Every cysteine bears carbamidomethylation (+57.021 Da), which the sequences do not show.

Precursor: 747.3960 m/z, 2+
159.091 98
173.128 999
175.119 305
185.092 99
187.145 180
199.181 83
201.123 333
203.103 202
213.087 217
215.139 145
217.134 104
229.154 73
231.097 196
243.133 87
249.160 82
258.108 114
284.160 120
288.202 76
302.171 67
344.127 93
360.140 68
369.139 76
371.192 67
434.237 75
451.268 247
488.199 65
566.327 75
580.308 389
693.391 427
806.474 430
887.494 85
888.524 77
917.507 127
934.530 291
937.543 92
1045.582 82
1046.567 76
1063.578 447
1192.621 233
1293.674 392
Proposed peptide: SITEEQLIEYLR (confidence 99%)
Matched intensity: 84%
Bonds covered: 10 of 11
Protein match: 37S ribosomal protein mrp51, mitochondrial (MMYC01_209230, A0A175VTH1)
Protein's organism: Madurella mycetomatis
Observed mass: 1492.777 Da
Order not fixed by the main ion series: S1-I2
Labelled peaks: a2 173.128 | y1 175.119 | IT-CO internal 187.145 | b2 201.123 | TE-CO internal 203.103 | TE-H2O internal 213.087 | IT internal 215.139 | TE internal 231.097 | IE internal 243.133 | EQ internal 258.108 | b3-H2O 284.160 | y2 288.202 | b3 302.171 | TEE internal 360.140 | EQL internal 371.192 | y3-NH3 434.237 | y3 451.268 | TEEQ internal 488.199 | y4 580.308 | y5 693.391 | y6 806.474 | y7-NH3 917.507 | y7 934.530 | y8 1063.578 | y9 1192.621 | y10 1293.674

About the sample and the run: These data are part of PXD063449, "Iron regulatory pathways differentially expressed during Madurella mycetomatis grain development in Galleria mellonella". Sample: Madurella mycetomatis. The sample: strain: MM55; material: mycelia; treatment: iron limitation; time: 7 days; medium: iron-deplete yeast nitrogen base with glucose and glutamine, pH 6.5; extract: SDS lysate, FASP tryptic digest. The sample was digested using trypsin. Spectra were acquired by HCD fragmentation; the instrument was Q Exactive.